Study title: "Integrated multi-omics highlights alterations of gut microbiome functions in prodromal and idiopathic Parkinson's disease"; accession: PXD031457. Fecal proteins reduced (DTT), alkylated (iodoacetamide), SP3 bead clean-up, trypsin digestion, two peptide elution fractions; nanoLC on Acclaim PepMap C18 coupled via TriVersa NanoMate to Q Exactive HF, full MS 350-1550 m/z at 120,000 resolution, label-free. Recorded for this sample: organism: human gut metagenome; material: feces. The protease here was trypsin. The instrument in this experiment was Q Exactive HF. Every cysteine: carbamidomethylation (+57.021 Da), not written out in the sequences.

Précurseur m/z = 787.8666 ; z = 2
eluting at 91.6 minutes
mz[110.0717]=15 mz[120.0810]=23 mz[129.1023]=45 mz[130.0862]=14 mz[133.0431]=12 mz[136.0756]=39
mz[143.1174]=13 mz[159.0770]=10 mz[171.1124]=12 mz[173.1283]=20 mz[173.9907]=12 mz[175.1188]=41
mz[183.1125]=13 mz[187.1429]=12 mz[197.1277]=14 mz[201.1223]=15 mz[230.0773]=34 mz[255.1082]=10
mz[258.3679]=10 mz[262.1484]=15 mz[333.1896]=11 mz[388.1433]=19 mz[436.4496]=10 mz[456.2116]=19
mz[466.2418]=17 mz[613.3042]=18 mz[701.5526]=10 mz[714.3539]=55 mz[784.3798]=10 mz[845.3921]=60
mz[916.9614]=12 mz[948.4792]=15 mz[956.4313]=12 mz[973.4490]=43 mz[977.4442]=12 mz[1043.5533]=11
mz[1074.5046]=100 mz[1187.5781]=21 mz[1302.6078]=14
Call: GTNDLTQMTFGFSR 0.99
Modified residues: none
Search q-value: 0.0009
Neutral mass: 1573.719 Da
Termini: one end was not made by the enzyme
Order taken from the database: G1-T2, G11-F12
Explained peaks: immonium F (120.0810), b2 (159.0770), y1 (175.1188), int ND (230.0773), b3-H2O (255.1082), y2 (262.1484), b4 (388.1433), y4 (466.2418), y5 (613.3042), y6 (714.3539), y7 (845.3921), y8-NH3 (956.4313), y8 (973.4490), y9 (1074.5046), y10 (1187.5781), y11 (1302.6078)